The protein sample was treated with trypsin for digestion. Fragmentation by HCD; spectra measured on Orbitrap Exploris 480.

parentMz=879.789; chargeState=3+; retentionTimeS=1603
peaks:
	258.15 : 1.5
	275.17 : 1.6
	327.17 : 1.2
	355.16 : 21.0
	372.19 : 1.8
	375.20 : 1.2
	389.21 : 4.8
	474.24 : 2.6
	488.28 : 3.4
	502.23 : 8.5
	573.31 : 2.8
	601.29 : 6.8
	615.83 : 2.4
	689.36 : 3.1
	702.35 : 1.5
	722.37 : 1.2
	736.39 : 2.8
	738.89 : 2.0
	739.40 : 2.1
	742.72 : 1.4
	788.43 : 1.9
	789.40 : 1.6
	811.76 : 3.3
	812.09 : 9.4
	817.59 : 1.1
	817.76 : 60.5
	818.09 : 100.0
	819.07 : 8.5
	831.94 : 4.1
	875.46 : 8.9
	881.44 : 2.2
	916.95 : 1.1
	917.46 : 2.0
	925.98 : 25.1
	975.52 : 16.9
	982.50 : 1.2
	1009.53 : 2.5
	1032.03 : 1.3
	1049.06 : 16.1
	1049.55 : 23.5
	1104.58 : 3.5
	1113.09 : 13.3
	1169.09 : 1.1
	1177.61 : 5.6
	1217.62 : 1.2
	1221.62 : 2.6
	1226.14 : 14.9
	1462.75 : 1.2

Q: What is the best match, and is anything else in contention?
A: SVPEQFVTSSVVRPDSASYIVNQK
Estimated confidence: near certain, 99%

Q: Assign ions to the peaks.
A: 275.17 y_2; 389.21 y_3; 488.28 y_4; 1009.53 y_9; 1221.62 y_11; 689.36 y_12²⁺; 738.89 y_13²⁺; 788.43 y_14²⁺; 831.94 y_15²⁺; 875.46 y_16²⁺; 925.98 y_17²⁺; 975.52 y_18²⁺; 1049.06 y_19²⁺; 1113.09 y_20²⁺; 1177.61 y_21²⁺; 1226.14 y_22²⁺; 258.15 y_2-NH3; 372.19 y_3-NH3; 917.46 y_17-NH3²⁺; 1104.58 y_20-NH3²⁺; 1169.09 y_21-NH3²⁺; 1217.62 y_22-NH3²⁺; 355.16 int(PEQ); 375.20 int(QFV); 502.23 int(PEQF); 702.35 int(PEQFVT); 739.40 y_13²⁺ M+1; 1049.55 y_19²⁺ M+1

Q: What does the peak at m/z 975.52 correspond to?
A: Ion: y_18²⁺. m/z: 975.52. Corresponds to the last 18 residues (VTSSVVRPDSASYIVNQK), charge 2+.

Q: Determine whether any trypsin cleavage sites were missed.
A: Zero missed sites.